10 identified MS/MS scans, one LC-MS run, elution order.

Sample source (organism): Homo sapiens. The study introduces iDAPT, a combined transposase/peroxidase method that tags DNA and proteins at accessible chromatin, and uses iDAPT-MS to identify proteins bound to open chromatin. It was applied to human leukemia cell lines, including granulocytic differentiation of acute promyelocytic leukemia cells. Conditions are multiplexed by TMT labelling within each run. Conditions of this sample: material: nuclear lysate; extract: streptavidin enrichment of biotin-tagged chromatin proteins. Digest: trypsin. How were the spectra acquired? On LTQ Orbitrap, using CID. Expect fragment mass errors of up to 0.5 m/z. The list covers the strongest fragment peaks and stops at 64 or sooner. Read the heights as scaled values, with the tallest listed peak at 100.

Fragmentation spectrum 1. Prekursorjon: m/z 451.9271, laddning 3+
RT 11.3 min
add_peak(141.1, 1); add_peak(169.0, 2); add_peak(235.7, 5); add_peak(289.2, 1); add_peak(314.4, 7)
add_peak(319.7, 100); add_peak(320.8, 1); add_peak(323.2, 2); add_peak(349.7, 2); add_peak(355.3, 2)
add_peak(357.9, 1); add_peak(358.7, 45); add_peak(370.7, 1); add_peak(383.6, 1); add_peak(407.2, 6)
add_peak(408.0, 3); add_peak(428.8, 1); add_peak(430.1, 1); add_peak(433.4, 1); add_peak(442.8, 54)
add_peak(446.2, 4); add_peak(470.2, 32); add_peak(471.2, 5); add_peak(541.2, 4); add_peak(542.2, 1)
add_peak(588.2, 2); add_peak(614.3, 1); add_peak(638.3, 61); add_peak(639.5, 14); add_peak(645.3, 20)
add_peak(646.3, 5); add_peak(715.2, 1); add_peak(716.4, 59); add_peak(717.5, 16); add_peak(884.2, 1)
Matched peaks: [(470.2, "y(4)"), (235.7, "y(4)(2+)"), (541.2, "y(5)"), (638.3, "y(6)"), (319.7, "y(6)(2+)"), (588.2, "b(4)"), (645.3, "b(5)"), (323.2, "b(5)(2+)"), (716.4, "b(6)"), (358.7, "b(6)(2+)"), (407.2, "b(7)(2+)"), (442.8, "b(8)(2+)"), (446.2, "precursor-18(3+)"), (471.2, "y(4)+i"), (542.2, "y(5)+i"), (639.5, "y(6)+i"), (646.3, "b(5)+i"), (717.5, "b(6)+i")]
Putative peptide: [TMT6plex]-GTLSGAPAPPTR
Probability: 90%
Modified residues: a TMT 6/10/11-plex tag on the N-terminus

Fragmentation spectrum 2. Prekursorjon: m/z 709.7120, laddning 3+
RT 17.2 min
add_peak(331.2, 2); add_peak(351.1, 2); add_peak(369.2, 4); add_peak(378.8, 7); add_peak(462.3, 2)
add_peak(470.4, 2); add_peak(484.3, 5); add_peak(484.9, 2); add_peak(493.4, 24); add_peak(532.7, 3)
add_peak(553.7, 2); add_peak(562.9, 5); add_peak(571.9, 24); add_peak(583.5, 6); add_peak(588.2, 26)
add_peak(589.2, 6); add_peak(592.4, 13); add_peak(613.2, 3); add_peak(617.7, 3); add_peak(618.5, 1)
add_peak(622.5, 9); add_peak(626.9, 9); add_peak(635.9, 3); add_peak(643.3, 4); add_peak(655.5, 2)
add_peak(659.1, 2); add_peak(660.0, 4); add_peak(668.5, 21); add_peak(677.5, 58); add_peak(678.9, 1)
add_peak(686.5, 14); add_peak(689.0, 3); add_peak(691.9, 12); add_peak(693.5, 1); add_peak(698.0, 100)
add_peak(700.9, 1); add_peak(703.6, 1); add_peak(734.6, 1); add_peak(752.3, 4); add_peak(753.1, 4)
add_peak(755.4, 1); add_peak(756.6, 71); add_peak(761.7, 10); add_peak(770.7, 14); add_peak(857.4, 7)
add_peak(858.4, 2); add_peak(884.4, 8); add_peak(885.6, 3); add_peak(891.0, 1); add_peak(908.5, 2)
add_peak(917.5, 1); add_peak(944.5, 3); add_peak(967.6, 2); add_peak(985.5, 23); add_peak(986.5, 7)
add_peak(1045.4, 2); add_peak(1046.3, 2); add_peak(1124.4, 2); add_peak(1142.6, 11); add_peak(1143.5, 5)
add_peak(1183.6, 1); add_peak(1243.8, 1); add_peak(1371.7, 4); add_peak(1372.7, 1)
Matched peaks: [(588.2, "y(6)"), (857.4, "y(9)"), (944.5, "y(10)"), (1142.6, "y(12)"), (571.9, "y(12)(2+)"), (622.5, "y(13)(2+)"), (331.2, "b(1)"), (643.3, "b(5)"), (884.4, "b(7)"), (985.5, "b(8)"), (493.4, "b(8)(2+)"), (1183.6, "b(10)"), (592.4, "b(10)(2+)"), (635.9, "b(11)(2+)"), (770.7, "b(14)(2+)"), (562.9, "y(12)-18(2+)"), (583.5, "b(10)-18(2+)"), (626.9, "b(11)-18(2+)"), (761.7, "b(14)-18(2+)"), (677.5, "b(12)-18(2+) or y(14)-18(2+)"), (686.5, "b(12)(2+) or y(14)(2+)"), (756.6, "b(6) or y(8)"), (589.2, "y(6)+i"), (858.4, "y(9)+i"), (986.5, "b(8)+i"), (1143.5, "y(12)+i")]
Putative peptide: [TMT6plex]-TPASGLQTPTSTPAPGSATR
Probability: 99%
Modified residues: a TMT 6/10/11-plex tag on the N-terminus

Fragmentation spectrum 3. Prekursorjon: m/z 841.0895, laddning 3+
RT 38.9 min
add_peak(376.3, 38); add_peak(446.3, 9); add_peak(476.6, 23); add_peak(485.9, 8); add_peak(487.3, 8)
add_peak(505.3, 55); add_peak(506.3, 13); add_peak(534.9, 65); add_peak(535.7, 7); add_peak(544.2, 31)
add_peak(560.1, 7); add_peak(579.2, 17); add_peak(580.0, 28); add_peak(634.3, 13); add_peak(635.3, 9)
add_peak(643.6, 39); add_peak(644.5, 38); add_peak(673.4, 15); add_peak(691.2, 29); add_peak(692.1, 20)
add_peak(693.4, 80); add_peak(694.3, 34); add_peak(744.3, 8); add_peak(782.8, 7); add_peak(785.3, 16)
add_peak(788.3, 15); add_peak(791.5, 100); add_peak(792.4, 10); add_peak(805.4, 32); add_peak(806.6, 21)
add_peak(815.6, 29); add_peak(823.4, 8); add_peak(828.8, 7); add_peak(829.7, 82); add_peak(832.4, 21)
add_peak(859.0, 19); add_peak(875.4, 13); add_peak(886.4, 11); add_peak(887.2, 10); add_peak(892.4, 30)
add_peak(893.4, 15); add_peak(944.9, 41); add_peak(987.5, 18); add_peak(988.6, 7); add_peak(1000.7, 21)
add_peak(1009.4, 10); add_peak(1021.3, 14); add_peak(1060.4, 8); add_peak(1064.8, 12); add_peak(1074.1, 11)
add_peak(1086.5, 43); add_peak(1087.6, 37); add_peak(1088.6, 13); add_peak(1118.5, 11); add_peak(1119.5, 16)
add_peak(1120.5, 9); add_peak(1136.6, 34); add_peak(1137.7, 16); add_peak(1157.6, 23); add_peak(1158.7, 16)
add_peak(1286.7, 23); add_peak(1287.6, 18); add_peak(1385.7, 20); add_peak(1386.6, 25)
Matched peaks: [(376.3, "y(1)"), (505.3, "y(2)"), (634.3, "y(3)"), (691.2, "y(4)"), (805.4, "y(5)"), (892.4, "y(6)"), (1021.3, "y(7)"), (1136.6, "y(8)"), (785.3, "b(5)"), (886.4, "b(6)"), (987.5, "b(7)"), (1086.5, "b(8)"), (1157.6, "b(9)"), (579.2, "b(9)(2+)"), (1286.7, "b(10)"), (643.6, "b(10)(2+)"), (1385.7, "b(11)"), (693.4, "b(11)(2+)"), (815.6, "b(13)(2+)"), (859.0, "b(14)(2+)"), (944.9, "b(16)(2+)"), (1009.4, "b(17)(2+)"), (487.3, "y(2)-18"), (788.3, "y(5)-17"), (875.4, "y(6)-17"), (1118.5, "y(8)-18"), (506.3, "y(2)+i"), (893.4, "y(6)+i"), (988.6, "b(7)+i"), (1087.6, "b(8)+i"), (1137.7, "y(8)+i"), (1158.7, "b(9)+i"), (1287.6, "b(10)+i")]
Putative peptide: [TMT6plex]-SEPELTTVAEVDESNGEEK[TMT6plex]
Probability: 99%
Modified residues: a TMT 6/10/11-plex tag on the N-terminus and a TMT 6/10/11-plex tag on K19

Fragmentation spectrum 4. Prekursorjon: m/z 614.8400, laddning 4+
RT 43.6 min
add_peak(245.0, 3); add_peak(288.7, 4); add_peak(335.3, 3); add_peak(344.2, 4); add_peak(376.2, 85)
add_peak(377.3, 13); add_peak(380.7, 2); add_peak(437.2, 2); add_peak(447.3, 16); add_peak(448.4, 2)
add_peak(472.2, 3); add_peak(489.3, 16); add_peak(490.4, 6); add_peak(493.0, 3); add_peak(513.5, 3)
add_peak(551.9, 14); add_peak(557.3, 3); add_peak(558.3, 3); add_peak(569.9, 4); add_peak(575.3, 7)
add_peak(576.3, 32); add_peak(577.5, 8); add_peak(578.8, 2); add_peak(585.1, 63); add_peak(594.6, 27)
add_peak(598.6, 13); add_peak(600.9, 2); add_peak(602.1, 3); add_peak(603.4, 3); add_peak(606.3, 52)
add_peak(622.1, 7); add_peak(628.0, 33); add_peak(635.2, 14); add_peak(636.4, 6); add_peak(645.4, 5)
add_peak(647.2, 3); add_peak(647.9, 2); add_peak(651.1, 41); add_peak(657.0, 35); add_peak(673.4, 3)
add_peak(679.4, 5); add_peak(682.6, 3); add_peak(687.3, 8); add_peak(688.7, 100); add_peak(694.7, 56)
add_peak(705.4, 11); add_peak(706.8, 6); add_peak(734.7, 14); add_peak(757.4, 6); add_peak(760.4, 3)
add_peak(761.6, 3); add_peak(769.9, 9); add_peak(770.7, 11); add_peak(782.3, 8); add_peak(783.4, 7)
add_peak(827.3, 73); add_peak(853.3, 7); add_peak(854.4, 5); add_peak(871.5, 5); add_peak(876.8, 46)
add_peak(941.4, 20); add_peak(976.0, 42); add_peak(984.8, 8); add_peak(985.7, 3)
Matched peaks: [(376.2, "y(1)"), (489.3, "y(2)"), (576.3, "y(3)"), (705.4, "y(4)"), (647.2, "b(4)"), (760.4, "b(5)"), (606.3, "b(9)(2+)"), (734.7, "b(11)(2+)"), (769.9, "b(12)(2+)"), (827.3, "b(13)(2+)"), (876.8, "b(14)(2+)"), (941.4, "b(15)(2+)"), (984.8, "b(16)(2+)"), (558.3, "y(3)-18"), (687.3, "y(4)-18"), (377.3, "y(1)+i"), (490.4, "y(2)+i"), (577.5, "y(3)+i")]
Putative peptide: [TMT6plex]-SSENILTVHEQANVESLK[TMT6plex]
Probability: 99%
Modified residues: a TMT 6/10/11-plex tag on the N-terminus and a TMT 6/10/11-plex tag on K18

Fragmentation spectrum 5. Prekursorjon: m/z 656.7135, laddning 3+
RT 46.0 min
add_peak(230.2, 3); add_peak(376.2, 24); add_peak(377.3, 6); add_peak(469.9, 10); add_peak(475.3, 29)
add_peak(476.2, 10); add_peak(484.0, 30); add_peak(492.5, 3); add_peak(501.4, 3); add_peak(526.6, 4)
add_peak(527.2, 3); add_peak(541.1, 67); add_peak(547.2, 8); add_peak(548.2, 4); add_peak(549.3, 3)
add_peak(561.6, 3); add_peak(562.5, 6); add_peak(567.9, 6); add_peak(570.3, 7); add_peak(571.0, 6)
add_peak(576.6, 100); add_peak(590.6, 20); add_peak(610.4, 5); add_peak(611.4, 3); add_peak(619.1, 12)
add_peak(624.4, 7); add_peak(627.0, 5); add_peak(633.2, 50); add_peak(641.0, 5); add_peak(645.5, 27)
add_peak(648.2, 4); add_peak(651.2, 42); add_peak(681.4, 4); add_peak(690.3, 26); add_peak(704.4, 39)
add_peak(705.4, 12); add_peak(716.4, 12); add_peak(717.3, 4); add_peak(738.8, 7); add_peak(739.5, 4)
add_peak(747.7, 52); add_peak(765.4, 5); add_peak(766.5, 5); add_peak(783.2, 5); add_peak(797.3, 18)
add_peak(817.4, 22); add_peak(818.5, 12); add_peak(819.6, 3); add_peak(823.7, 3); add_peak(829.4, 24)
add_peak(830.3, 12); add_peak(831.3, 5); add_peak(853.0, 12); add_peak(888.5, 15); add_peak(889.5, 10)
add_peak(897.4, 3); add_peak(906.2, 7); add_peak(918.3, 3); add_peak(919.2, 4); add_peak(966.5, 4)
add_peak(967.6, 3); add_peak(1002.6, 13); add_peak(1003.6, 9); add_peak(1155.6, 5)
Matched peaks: [(376.2, "y(1)"), (475.3, "y(2)"), (704.4, "y(4)"), (817.4, "y(5)"), (888.5, "y(6)"), (1002.6, "y(7)"), (627.0, "y(9)(2+)"), (501.4, "b(3)"), (716.4, "b(5)"), (829.4, "b(6)"), (966.5, "b(7)"), (484.0, "b(7)(2+)"), (541.1, "b(8)(2+)"), (576.6, "b(9)(2+)"), (633.2, "b(10)(2+)"), (747.7, "b(12)(2+)"), (797.3, "b(13)(2+)"), (377.3, "y(1)+i"), (476.2, "y(2)+i"), (705.4, "y(4)+i"), (717.3, "b(5)+i"), (818.5, "y(5)+i"), (830.3, "b(6)+i"), (889.5, "y(6)+i"), (967.6, "b(7)+i"), (1003.6, "y(7)+i")]
Putative peptide: [TMT6plex]-TGLSQLHNALNDVK[TMT6plex]
Probability: 99%
Modified residues: a TMT 6/10/11-plex tag on the N-terminus and a TMT 6/10/11-plex tag on K14

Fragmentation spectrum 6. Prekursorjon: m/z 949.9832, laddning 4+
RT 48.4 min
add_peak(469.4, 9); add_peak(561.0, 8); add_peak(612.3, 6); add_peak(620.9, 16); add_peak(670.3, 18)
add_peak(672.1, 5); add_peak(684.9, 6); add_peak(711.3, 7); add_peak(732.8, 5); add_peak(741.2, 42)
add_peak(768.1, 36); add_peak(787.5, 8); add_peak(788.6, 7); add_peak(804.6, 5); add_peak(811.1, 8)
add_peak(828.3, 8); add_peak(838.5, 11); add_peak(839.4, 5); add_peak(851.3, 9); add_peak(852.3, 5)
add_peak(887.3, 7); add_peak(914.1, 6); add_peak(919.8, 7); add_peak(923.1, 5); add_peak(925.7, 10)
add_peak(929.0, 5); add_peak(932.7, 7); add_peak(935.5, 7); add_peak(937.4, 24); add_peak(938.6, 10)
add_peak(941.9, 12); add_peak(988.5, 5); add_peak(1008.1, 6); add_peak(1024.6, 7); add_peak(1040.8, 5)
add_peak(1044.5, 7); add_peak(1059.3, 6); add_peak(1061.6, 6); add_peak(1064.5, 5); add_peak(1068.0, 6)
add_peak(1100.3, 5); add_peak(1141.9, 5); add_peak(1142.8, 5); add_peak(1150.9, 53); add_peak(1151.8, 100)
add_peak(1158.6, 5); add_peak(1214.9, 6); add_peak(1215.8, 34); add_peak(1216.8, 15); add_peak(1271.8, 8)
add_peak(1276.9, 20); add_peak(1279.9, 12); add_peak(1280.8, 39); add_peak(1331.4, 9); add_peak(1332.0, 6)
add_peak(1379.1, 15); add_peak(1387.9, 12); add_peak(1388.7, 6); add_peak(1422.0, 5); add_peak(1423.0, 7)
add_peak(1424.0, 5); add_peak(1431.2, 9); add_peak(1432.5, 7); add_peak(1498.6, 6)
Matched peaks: [(828.3, "y(14)(2+)"), (914.1, "y(16)(2+)"), (1008.1, "y(18)(2+)"), (1150.9, "y(21)(2+)"), (1279.9, "y(23)(2+)"), (670.3, "b(4)"), (838.5, "b(6)"), (937.4, "b(7)"), (469.4, "b(7)(2+)"), (1024.6, "b(8)"), (1061.6, "y(9)-17"), (839.4, "b(6)+i"), (938.6, "b(7)+i")]
Putative peptide: [TMT6plex]-ITPEPAVSNTEEPSTTSTASNYPDVLTRPSLHR
Probability: 90%
Modified residues: a TMT 6/10/11-plex tag on the N-terminus

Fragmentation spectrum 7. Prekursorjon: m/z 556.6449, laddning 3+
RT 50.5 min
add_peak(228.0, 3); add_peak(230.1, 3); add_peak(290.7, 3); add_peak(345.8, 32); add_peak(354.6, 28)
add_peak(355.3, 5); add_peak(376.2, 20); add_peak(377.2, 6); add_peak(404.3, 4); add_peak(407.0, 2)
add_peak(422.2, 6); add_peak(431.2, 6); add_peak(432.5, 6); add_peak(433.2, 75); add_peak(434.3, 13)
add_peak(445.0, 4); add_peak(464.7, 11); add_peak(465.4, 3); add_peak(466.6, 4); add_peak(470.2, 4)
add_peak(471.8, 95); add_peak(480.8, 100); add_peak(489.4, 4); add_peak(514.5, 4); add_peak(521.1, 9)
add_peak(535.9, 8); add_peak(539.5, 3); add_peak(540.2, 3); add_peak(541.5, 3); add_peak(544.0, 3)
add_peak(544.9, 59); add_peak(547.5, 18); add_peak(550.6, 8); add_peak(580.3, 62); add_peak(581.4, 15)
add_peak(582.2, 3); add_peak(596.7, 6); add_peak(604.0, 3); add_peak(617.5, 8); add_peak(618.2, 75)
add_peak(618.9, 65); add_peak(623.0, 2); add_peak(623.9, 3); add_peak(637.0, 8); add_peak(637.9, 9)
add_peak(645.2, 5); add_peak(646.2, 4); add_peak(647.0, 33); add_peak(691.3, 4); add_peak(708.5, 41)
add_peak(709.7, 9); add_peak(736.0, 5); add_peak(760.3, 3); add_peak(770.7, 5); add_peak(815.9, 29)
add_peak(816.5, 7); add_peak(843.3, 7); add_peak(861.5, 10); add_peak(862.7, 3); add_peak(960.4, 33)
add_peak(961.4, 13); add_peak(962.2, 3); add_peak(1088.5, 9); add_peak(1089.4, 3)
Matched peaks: [(376.2, "y(1)"), (433.2, "y(2)"), (580.3, "y(3)"), (290.7, "y(3)(2+)"), (708.5, "y(4)"), (354.6, "y(4)(2+)"), (404.3, "y(5)(2+)"), (514.5, "b(3)"), (645.2, "b(4)"), (760.3, "b(5)"), (861.5, "b(6)"), (431.2, "b(6)(2+)"), (960.4, "b(7)"), (480.8, "b(7)(2+)"), (1088.5, "b(8)"), (544.9, "b(8)(2+)"), (618.2, "b(9)(2+)"), (647.0, "b(10)(2+)"), (471.8, "b(7)-18(2+)"), (637.9, "b(10)-18(2+)"), (550.6, "precursor-18(3+)"), (377.2, "y(1)+i"), (434.3, "y(2)+i"), (581.4, "y(3)+i"), (709.7, "y(4)+i"), (961.4, "b(7)+i"), (1089.4, "b(8)+i")]
Putative peptide: [TMT6plex]-NGIMDTVQFGK[TMT6plex]
Probability: 99%
Modified residues: a TMT 6/10/11-plex tag on the N-terminus and a TMT 6/10/11-plex tag on K11

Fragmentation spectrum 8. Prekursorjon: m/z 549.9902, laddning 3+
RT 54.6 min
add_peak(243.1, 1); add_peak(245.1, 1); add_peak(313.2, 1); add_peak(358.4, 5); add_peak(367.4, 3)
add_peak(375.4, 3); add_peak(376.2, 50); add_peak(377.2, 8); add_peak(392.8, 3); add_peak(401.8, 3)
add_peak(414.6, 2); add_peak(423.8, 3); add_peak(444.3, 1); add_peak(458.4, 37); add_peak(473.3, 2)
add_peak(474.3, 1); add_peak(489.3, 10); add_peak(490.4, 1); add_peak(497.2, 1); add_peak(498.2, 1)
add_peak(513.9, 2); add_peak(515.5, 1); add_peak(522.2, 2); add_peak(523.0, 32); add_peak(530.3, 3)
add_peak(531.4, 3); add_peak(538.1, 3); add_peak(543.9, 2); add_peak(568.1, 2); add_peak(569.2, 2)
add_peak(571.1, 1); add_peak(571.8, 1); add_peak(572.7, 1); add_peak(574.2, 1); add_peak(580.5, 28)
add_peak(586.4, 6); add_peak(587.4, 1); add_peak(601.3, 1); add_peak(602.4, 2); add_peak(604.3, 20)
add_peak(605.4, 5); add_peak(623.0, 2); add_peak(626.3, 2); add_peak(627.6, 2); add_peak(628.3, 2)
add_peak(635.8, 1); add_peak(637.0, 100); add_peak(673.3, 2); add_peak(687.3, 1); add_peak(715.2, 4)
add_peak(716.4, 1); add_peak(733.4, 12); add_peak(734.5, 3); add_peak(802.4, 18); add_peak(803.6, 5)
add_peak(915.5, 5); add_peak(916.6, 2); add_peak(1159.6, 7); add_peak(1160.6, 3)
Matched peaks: [(376.2, "y(1)"), (489.3, "y(2)"), (604.3, "y(3)"), (733.4, "y(4)"), (367.4, "y(4)(2+)"), (423.8, "y(5)(2+)"), (802.4, "b(6)"), (401.8, "b(6)(2+)"), (915.5, "b(7)"), (458.4, "b(7)(2+)"), (523.0, "b(8)(2+)"), (1159.6, "b(9)"), (580.5, "b(9)(2+)"), (637.0, "b(10)(2+)"), (392.8, "b(6)-18(2+)"), (377.2, "y(1)+i"), (490.4, "y(2)+i"), (605.4, "y(3)+i"), (734.5, "y(4)+i"), (803.6, "b(6)+i"), (916.6, "b(7)+i"), (1160.6, "b(9)+i")]
Putative peptide: [TMT6plex]-ALTASEIEDLK[TMT6plex]
Probability: 99%
Modified residues: a TMT 6/10/11-plex tag on the N-terminus and a TMT 6/10/11-plex tag on K11

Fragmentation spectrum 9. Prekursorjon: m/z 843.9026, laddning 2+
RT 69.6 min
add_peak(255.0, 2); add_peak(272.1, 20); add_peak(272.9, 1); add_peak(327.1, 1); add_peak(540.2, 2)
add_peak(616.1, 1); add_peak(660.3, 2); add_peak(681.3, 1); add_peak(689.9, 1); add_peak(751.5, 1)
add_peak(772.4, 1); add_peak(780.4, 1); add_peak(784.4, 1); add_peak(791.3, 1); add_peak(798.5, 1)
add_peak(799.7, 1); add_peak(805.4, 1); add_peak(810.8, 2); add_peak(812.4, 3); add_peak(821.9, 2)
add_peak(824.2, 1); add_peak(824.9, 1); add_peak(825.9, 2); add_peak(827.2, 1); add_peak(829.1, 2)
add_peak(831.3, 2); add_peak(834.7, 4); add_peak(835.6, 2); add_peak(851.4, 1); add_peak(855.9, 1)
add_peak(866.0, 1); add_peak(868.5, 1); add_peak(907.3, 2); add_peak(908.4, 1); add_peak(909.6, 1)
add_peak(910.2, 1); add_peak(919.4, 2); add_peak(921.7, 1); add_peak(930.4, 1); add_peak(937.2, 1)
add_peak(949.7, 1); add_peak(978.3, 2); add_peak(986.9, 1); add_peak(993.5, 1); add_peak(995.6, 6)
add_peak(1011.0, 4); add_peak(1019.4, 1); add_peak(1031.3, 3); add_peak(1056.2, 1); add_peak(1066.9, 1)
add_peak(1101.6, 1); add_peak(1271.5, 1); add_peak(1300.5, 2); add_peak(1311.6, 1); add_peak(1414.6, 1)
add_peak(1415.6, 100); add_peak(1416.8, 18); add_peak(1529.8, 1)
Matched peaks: [(272.1, "y(2)"), (919.4, "b(5)"), (1415.6, "b(9)"), (834.7, "precursor-18(2+)")]
Putative peptide: [TMT6plex]-WLMMQSYMDPR
Probability: 99%
Modified residues: a TMT 6/10/11-plex tag on the N-terminus

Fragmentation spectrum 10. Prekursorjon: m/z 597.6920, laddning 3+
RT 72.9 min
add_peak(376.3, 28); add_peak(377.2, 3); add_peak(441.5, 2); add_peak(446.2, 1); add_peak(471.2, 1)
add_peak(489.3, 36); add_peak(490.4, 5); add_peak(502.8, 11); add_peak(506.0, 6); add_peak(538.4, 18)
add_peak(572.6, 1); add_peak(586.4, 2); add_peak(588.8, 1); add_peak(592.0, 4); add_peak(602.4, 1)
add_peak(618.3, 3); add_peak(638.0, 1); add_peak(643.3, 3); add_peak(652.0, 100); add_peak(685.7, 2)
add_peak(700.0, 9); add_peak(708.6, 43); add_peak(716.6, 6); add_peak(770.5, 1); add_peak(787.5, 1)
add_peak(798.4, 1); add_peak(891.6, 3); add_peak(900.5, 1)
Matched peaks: [(376.3, "y(1)"), (489.3, "y(2)"), (716.6, "y(4)"), (618.3, "b(4)"), (891.6, "b(7)"), (502.8, "b(8)(2+)"), (538.4, "b(9)(2+)"), (652.0, "b(11)(2+)"), (708.6, "b(12)(2+)"), (586.4, "b(10)-18(2+)"), (377.2, "y(1)+i"), (490.4, "y(2)+i")]
Putative peptide: [TMT6plex]-TSTVSADLANLLK[TMT6plex]
Probability: 99%
Modified residues: a TMT 6/10/11-plex tag on the N-terminus and a TMT 6/10/11-plex tag on K13